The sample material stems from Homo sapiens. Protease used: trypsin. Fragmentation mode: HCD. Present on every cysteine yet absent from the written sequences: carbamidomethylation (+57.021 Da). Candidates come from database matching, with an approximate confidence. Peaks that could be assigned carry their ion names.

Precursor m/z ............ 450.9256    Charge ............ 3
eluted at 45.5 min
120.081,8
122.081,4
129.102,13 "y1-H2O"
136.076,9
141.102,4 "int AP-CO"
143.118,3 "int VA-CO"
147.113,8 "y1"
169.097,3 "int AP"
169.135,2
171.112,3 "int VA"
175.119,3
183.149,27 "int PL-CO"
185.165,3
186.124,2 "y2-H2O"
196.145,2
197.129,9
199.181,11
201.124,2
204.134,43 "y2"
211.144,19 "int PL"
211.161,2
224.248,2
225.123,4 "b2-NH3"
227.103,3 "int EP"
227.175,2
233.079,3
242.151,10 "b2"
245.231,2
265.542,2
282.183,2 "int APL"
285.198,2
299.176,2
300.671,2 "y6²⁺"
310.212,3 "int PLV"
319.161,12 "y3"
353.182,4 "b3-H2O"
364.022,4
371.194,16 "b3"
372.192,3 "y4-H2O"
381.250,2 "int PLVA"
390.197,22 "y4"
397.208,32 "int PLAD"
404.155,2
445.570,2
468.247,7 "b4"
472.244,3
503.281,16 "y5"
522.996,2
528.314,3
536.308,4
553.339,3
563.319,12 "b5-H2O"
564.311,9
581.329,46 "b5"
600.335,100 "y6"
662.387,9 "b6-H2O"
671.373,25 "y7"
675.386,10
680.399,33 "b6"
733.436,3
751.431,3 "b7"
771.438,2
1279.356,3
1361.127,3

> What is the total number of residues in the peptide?
Residue count: 13.

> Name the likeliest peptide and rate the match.
1. QLEPLVAPLADGK [99%]

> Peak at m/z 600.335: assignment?
The peak at m/z 600.335 belongs to y6, i.e. the last 6 residues (PLADGK), charge 1+.